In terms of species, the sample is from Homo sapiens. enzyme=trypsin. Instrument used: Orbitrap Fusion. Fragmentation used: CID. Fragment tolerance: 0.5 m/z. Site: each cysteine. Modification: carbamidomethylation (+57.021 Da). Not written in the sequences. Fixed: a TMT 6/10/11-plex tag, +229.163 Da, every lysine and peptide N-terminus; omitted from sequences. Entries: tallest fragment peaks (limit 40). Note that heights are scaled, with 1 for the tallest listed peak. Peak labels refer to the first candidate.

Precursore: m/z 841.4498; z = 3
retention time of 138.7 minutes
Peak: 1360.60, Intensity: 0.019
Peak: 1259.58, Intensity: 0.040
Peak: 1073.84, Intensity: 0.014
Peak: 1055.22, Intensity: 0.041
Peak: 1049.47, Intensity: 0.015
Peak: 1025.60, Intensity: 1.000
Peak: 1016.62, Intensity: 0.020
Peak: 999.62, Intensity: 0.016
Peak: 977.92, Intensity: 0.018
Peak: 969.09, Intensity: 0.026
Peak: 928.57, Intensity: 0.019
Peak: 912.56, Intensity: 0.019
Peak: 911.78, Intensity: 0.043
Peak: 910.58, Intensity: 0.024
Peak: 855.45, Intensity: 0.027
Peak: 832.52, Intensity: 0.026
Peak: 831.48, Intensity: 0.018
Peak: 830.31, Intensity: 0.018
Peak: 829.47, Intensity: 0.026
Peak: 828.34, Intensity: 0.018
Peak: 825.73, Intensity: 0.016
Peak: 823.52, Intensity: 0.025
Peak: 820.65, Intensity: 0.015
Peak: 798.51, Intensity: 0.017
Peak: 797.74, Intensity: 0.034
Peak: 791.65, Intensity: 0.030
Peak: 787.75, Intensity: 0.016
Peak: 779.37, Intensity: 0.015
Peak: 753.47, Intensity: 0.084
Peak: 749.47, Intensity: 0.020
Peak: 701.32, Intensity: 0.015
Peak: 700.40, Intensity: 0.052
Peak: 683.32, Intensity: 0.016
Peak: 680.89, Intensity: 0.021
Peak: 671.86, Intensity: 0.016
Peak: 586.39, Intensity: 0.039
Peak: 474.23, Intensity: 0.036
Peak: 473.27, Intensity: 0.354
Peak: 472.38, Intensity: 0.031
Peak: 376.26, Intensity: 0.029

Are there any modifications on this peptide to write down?
No, none to report.

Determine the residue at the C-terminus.
It is lysine (K).

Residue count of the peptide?
It contains 18 residues.

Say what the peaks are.
376.26: y1 +K, 473.27: y2 +P, 586.39: y3 +L, 700.40: y4 +N, 928.57: y6 +DL, 999.62: y7 +A, 472.38: b2 +EI, 1259.58: b9, 1360.60: b10 +T, 680.89: b10++, 797.74: b12++ +YA, 855.45: b13++ +D, 969.09: b15++ +LN, 1025.60: b16++ +L, 910.58: y6-H2O, 753.47: b11-H2O++, 1016.62: b16-H2O++, 474.23: y2 isotope

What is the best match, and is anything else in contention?
  EITQDTNDITYADLNLPK - 0.99